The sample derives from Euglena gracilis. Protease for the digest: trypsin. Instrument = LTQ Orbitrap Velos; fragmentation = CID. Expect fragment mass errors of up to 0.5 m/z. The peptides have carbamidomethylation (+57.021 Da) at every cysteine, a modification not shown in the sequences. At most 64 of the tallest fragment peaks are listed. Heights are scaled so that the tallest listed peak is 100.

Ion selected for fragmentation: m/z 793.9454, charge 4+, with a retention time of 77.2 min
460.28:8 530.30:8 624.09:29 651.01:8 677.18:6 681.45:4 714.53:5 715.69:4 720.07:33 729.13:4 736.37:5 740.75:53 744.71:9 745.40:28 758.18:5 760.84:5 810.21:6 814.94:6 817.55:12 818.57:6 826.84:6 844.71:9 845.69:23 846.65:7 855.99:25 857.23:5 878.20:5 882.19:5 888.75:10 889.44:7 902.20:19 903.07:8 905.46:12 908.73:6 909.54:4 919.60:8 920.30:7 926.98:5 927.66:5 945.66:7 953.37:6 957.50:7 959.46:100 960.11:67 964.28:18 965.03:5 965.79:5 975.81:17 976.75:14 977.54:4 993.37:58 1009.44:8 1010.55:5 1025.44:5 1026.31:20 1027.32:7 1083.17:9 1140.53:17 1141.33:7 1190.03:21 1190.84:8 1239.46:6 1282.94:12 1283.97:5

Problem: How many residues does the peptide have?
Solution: Peptide length = 29 residues.

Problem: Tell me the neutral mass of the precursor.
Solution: 3171.752 Da [(m/z − 1.00728) × 4].

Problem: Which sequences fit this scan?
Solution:
1. VPTPDVSVVDLTFLAEKDTSIKEIDSLLK | strong

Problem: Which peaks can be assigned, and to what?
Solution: 460.28: y4, 817.55: y7, 945.66: y8, 624.09: y11++, 745.40: y13++, 810.21: y14++, 845.69: y15++, 902.20: y16++, 975.81: y17++, 651.01: y17+++, 1026.31: y18++, 1140.53: y20++, 1190.03: y21++, 1239.46: y22++, 1282.94: y23++, 888.75: y24+++, 959.46: y26+++, 993.37: y27+++, 1009.44: b10, 964.28: b18++, 905.46: b25+++, 818.57: y7 M+1, 1010.55: b10 M+1

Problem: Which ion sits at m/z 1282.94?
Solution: That's y23++ at m/z 1282.94, in other words the last 23 residues (SVVDLTFLAEKDTSIKEIDSLLK), charge 2+.

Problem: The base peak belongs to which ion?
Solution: The peak at m/z 959.46 is assigned to y26+++, which represents the last 26 residues (PDVSVVDLTFLAEKDTSIKEIDSLLK), charge 3+.